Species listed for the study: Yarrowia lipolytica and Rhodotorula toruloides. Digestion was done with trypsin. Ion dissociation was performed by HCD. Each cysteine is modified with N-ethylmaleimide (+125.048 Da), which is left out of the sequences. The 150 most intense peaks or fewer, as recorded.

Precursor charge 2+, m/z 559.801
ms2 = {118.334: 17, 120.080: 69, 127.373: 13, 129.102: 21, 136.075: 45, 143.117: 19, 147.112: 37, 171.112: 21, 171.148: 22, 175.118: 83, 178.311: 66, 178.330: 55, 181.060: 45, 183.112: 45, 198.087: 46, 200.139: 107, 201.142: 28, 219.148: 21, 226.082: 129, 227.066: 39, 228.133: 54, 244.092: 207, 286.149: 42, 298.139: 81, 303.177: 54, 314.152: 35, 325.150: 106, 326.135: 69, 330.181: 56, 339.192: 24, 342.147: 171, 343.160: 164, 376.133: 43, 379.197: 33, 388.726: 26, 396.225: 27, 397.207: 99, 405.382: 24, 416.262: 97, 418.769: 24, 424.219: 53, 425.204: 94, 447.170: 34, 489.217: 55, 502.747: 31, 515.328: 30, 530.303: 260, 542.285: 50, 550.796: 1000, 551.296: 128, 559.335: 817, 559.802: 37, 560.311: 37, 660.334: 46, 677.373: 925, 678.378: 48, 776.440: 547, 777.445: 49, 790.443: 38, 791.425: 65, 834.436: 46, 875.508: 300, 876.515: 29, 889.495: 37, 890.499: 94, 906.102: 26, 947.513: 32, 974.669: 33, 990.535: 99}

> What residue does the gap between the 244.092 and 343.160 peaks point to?
Measured gap 99.068 versus residue mass 99.068: a match to valine (V).

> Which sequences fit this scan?
QDVVFNLQR (prob. 99%)

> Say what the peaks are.
175.118: y1, 303.177: y2, 416.262: y3, 530.303: y4, 677.373: y5, 339.192: y5++, 776.440: y6, 388.726: y6++, 875.508: y7, 990.535: y8, 244.092: b2, 343.160: b3, 286.149: y2-NH3, 226.082: b2-H2O, 227.066: b2-NH3, 325.150: b3-H2O, 326.135: b3-NH3, 424.219: b4-H2O, 425.204: b4-NH3, 550.796: p-H2O++, 559.802: p++, 200.139: int. NL-CO, 228.133: int. NL, 120.080: immonium F, 201.142: int. NL-CO isotope, 551.296: p-H2O++ isotope, 678.378: y5 isotope, 777.445: y6 isotope, 876.515: y7 isotope

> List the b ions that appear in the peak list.
b2 and b3.

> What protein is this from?
Homoserine kinase (RHTO0S_04e05952g, A0A061AVZ6, Rhodotorula toruloides), residues 246 to 254; the same sequence is also encoded elsewhere (other genes: 2).